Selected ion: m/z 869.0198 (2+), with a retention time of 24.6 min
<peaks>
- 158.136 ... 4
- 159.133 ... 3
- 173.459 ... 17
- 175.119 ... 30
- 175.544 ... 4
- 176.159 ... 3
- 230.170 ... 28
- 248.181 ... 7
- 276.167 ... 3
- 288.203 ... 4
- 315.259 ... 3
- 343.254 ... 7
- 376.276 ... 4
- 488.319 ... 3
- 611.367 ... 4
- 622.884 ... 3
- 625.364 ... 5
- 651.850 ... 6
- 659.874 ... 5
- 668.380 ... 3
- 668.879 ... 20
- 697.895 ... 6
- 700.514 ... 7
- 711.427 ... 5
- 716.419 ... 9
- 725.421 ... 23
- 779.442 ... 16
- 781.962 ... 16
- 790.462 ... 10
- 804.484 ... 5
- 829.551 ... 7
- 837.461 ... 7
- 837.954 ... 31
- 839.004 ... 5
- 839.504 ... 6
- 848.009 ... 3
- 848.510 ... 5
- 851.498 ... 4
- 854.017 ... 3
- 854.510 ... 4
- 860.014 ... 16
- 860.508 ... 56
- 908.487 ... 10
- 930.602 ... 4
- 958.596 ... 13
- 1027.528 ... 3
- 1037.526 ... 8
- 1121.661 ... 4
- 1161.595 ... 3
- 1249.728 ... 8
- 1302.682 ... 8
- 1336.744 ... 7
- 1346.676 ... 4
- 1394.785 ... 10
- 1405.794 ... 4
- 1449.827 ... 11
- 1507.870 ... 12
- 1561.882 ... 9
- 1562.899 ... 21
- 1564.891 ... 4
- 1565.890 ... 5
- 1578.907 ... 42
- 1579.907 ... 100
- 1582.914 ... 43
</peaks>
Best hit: [TMT6plex]-LK[TMT6plex]EEYQSLIR [very high, 99%]
Modified residues: a TMT 6/10/11-plex tag on the N-terminus and a TMT 6/10/11-plex tag on K2
Calculated mass: 1736.0238 Da
Bonds covered: 9 of 9
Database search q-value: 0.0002
Protein match: Ubiquitin-fold modifier-conjugating enzyme 1 (UFC1, Q9Y3C8)
Protein positions: 32-41
Identified fragments: {"y1": 175.119, "intact tag": 230.170, "y2": 288.203, "a1": 315.259, "b1": 343.254, "y4": 488.319, "b6^2+": 625.364, "b7-H2O^2+": 659.874, "b7^2+": 668.879, "y9^2+": 697.895, "b2": 700.514, "b8-H2O^2+": 716.419, "b8^2+": 725.421, "y6": 779.442, "b9^2+": 781.962, "b3": 829.551, "p-H2O^2+": 860.014, "p-NH3^2+": 860.508, "y7": 908.487, "a4": 930.602, "b4": 958.596, "y8": 1037.526, "b5": 1121.661, "b6": 1249.728, "b7": 1336.744, "y9": 1394.785, "b8": 1449.827}

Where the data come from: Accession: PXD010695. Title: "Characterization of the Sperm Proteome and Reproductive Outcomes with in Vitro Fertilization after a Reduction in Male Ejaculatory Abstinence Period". The sample comes from Homo sapiens. The sample: material: sperm from semen; clinical group: normal. Proteins were cut into peptides with trypsin. These are HCD spectra acquired on Orbitrap Fusion.